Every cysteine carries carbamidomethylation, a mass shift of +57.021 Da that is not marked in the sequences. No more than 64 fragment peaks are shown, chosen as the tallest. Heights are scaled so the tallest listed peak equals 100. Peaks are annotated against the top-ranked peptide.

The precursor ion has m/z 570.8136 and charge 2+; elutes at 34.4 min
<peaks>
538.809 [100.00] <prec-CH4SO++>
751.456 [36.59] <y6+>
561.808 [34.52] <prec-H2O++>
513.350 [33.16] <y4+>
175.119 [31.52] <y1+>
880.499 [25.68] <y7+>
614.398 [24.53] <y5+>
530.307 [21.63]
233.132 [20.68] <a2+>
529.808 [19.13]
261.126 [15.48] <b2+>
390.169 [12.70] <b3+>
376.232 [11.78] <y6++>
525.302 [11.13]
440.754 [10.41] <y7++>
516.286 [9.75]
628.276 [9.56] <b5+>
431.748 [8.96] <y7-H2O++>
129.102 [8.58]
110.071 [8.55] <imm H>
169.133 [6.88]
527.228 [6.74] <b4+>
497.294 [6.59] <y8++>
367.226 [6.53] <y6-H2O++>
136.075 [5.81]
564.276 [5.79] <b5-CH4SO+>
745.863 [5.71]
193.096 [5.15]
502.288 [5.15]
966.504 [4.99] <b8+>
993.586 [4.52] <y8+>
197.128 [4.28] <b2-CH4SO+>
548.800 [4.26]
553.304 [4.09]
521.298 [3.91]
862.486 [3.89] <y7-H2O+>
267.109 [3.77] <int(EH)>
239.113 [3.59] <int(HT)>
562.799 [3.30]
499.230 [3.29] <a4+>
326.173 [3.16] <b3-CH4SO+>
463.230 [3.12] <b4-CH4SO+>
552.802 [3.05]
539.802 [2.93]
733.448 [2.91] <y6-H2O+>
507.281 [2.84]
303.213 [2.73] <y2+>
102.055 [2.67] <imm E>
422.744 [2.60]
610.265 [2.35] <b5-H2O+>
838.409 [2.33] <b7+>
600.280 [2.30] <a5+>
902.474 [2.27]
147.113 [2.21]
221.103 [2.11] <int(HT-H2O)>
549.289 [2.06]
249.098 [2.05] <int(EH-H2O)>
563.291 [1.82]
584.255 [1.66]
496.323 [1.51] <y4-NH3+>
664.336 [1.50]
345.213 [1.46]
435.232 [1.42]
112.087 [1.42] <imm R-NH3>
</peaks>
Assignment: M[Oxidation]LEHTPIKR
Certainty: near certain, 99%
PTMs: oxidation on M1
Monoisotopic mass: 1139.6121 Da
Precursor mass error: +0.5 ppm
Backbone bonds with an ion: 7 of 8
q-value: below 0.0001
Observed mass: 1139.613 Da
Order taken from the database: P6-I7

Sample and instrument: Protease: trypsin. Measured on Orbitrap Exploris 480 (HCD).